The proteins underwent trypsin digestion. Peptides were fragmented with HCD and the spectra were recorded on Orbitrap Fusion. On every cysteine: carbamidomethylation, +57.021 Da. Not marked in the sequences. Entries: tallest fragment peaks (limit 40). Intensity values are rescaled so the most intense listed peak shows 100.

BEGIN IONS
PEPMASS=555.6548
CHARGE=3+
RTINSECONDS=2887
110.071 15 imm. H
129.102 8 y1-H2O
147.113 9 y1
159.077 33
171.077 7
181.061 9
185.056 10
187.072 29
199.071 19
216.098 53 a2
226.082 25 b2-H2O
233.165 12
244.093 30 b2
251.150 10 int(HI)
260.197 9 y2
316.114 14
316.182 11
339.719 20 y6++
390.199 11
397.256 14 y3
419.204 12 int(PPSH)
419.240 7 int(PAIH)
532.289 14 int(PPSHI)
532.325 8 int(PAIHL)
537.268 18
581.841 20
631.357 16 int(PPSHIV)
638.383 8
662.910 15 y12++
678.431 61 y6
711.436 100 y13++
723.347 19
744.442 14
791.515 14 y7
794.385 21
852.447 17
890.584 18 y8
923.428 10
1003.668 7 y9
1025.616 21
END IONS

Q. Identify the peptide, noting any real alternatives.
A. NEPPSHIVLPAIHLK
Match probability: 0.99

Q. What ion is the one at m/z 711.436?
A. The peak at m/z 711.436 is assigned to y13++, which represents the last 13 residues (PPSHIVLPAIHLK), charge 2+.

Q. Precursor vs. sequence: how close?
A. Taking 555.6543 as the calculated m/z, the error equals +1.0 ppm.

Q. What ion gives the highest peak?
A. Peak at m/z 711.436, assigned y13++: the last 13 residues (PPSHIVLPAIHLK), charge 2+.

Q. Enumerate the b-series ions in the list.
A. b2.